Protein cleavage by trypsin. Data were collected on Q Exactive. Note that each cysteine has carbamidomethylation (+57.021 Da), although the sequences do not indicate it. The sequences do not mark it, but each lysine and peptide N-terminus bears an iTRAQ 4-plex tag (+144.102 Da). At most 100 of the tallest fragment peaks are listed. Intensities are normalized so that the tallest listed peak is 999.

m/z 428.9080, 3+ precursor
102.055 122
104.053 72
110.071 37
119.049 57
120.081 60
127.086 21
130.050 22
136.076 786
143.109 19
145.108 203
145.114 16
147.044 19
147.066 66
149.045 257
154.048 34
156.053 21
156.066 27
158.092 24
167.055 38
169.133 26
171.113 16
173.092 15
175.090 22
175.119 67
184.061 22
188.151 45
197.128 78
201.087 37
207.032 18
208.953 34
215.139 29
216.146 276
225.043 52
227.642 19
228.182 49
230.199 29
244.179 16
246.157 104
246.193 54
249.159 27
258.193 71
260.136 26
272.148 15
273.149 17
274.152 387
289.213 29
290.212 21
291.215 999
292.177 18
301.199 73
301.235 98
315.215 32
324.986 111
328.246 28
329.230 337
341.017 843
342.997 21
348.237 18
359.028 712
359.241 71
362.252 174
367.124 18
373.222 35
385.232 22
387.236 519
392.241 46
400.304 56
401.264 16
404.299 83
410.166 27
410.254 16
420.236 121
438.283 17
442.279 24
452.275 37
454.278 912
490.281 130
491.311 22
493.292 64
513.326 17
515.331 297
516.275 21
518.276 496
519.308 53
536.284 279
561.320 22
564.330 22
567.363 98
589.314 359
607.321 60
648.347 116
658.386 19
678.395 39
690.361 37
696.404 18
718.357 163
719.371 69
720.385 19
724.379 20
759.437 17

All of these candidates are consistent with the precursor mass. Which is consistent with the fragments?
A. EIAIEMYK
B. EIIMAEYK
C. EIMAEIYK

C, EIMAEIYK.

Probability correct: 99%
Assignments: 102.055 (Imm-E) | 104.053 (Imm-M) | 136.076 (Imm-Y) | 145.108 (tag ion) | 173.092 (internal-AE-CO) | 201.087 (internal-AE) | 227.642 (y2++) | 246.157 (a1) | 274.152 (b1) | 291.215 (y1) | 359.241 (a2) | 387.236 (b2) | 454.278 (y2) | 490.281 (a3) | 518.276 (b3) | 561.320 (a4) | 567.363 (y3) | 589.314 (b4) | 678.395 (y4-H2O) | 690.361 (a5) | 696.404 (y4) | 718.357 (b5)